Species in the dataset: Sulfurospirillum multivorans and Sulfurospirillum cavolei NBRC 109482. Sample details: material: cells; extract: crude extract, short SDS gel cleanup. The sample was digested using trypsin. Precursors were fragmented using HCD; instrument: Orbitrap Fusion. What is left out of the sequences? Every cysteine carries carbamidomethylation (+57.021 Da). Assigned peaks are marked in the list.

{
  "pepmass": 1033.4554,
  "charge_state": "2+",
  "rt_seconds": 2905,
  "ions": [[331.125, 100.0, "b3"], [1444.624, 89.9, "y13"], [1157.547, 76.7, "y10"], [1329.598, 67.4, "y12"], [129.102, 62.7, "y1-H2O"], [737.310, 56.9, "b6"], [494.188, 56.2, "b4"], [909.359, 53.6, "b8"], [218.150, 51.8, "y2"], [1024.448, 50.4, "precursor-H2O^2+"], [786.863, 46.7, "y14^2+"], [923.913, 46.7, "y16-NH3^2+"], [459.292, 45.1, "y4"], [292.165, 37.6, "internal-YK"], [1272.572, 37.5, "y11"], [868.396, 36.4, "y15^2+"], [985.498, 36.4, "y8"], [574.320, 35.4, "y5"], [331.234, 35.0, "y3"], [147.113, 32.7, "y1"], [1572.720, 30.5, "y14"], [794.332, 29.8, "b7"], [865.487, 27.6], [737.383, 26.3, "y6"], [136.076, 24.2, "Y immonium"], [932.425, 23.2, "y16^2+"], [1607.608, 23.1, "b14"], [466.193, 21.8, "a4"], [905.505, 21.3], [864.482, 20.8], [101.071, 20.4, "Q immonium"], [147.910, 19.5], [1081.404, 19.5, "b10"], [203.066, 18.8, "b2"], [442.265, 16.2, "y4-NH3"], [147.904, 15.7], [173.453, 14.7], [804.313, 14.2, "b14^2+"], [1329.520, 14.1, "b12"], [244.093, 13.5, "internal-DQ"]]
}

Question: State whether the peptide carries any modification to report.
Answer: Yes. On the peptide: deamidation on N8.

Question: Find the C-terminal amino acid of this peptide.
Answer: Lysine, i.e. K.

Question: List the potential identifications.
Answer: SDQYKDGN[Deamidated]GDTFYDQLAK 99%

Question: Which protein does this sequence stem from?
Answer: TonB-dependent receptor (SMUL_2852, A0AA86APL6, Sulfurospirillum multivorans), residues 182 to 199.

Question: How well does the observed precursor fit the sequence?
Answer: Since the calculated m/z is 1033.4529, the error works out to +2.4 ppm.